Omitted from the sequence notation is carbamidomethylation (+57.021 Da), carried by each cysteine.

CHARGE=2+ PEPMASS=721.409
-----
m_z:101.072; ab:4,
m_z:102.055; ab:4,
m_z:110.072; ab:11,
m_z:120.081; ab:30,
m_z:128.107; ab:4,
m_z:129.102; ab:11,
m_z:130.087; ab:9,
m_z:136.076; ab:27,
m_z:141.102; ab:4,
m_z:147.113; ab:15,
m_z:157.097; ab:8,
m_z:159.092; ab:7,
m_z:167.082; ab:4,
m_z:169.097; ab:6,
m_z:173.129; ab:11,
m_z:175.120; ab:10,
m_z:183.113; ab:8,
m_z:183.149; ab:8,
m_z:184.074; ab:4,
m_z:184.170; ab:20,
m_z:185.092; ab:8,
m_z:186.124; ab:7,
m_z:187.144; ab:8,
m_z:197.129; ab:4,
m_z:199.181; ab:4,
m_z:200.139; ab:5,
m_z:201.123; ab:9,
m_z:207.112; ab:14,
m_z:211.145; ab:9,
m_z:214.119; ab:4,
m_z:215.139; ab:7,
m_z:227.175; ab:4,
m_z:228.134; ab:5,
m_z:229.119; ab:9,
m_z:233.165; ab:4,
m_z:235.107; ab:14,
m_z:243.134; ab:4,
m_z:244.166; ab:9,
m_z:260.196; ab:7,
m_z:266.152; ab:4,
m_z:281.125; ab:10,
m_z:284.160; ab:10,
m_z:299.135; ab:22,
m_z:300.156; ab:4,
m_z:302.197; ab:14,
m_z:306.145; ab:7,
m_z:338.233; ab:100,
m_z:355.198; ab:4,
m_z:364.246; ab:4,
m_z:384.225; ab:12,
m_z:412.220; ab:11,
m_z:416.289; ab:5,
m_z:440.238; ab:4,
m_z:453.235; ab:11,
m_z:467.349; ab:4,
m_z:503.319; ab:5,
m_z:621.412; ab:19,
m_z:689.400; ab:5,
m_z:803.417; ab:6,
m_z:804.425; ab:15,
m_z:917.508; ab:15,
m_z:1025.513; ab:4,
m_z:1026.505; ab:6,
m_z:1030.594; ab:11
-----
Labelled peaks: 147.113: y1, 260.196: y2, 416.289: y4, 503.319: y5, 689.400: y6, 804.425: y7, 917.508: y8, 1030.594: y9, 185.092: b2, 299.135: b3, 412.220: b4, 129.102: y1-H2O, 130.087: y1-NH3, 167.082: b2-H2O, 281.125: b3-H2O, 157.097: a2, 384.225: a4, 159.092: imm(W)
Peptide candidates: {"PSNILLDWSGVIK": 0.99}
Elemental formula: C67H108N16O19; Intensity explained: 28%; Backbone bonds with an ion: 10 of 12; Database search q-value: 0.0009; From protein: Dual specificity mitogen-activated protein kinase kinase mek-1 (mek-1, Q21307); Position in protein: 196-208; Species: Caenorhabditis elegans

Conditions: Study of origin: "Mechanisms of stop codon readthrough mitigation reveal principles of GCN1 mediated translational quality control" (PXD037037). Species listed for the study: Caenorhabditis elegans and Homo sapiens. Enzyme: trypsin. Spectra from Q Exactive HF, fragmentation method HCD.